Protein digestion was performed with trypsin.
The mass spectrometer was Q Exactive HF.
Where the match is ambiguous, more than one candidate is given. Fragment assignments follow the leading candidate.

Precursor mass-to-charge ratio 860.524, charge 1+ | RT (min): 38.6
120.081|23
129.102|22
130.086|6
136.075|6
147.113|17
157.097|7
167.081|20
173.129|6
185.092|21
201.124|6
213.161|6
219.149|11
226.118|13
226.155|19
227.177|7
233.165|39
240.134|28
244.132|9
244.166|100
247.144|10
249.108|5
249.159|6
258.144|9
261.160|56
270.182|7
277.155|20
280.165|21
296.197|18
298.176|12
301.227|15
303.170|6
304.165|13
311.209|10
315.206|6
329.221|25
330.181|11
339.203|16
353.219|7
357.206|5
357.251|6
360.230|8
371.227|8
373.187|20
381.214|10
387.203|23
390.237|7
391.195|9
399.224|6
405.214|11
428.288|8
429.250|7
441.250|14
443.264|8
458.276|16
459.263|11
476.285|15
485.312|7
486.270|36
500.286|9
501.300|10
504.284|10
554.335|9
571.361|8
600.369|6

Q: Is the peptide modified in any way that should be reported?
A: No reportable modification.

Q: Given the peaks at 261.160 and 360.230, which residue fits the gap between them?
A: The gap comes to 99.070. The residue that fits is valine (V), residue mass 99.068.

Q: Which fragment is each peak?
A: [(147.11, "y1"), (244.17, "y2"), (357.25, "y3"), (501.30, "y5"), (600.37, "y6"), (261.16, "b2"), (360.23, "b3"), (504.28, "b5"), (129.10, "y1-H2O"), (226.16, "y2-H2O"), (486.27, "b5-H2O"), (233.17, "a2"), (476.29, "a5"), (226.12, "int. VGS-H2O"), (240.13, "int. GSI-H2O"), (244.13, "int. VGS"), (258.14, "int. GSI"), (280.17, "int. SIP-H2O"), (298.18, "int. SIP"), (304.17, "int. FVG"), (391.20, "int. FVGS"), (120.08, "imm F")]

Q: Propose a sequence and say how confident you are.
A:
* LFVGSIPK (confidence 0.99)

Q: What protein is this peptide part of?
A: Heterogeneous nuclear ribonucleoprotein Q (Syncrip, Q7TMK9), residues 245 to 252 (not unique: other genes encoding it, 1).